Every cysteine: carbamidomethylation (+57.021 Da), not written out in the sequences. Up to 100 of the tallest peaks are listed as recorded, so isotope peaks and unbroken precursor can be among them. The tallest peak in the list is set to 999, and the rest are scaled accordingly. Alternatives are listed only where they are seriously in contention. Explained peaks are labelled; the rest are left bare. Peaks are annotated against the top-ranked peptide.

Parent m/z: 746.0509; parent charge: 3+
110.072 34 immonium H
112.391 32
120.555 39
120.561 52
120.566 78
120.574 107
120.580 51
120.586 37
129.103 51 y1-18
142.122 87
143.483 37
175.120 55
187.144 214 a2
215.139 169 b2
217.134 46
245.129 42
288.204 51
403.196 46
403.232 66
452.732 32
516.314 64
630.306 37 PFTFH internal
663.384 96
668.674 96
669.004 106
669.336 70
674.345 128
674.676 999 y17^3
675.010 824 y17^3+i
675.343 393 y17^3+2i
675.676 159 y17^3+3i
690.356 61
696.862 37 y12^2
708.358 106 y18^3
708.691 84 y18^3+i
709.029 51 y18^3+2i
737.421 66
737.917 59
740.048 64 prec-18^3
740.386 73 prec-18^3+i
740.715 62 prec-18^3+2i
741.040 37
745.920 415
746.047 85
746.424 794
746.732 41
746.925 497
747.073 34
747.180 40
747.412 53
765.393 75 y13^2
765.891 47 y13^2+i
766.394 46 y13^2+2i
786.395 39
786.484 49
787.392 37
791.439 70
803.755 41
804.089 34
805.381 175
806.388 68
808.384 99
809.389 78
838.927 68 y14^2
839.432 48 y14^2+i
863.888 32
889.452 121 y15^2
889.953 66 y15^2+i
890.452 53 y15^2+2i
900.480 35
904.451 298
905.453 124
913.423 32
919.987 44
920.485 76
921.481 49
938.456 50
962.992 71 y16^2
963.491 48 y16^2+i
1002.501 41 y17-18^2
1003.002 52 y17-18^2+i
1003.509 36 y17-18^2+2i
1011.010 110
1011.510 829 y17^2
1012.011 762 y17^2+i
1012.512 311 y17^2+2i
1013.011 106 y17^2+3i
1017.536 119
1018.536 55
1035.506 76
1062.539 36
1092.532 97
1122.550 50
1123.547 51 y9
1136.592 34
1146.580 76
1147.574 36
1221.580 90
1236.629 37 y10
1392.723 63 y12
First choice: ITPFTFHGVIS[Formyl]NITEM[Oxidation]KEK (0.45); or ITPFTFHGVISNIT[Formyl]EM[Oxidation]KEK (0.35)
These differ only in where the modification sits.

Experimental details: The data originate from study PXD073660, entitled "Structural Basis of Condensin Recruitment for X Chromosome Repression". Origin (species): Caenorhabditis elegans. Experimental condition: treatment: BS3 cross-linking; dose: 0.5 mM BS3; extract: in-gel trypsin digest of cross-linked bands. Peptides were produced with trypsin as the protease. The data come from Orbitrap Ascend.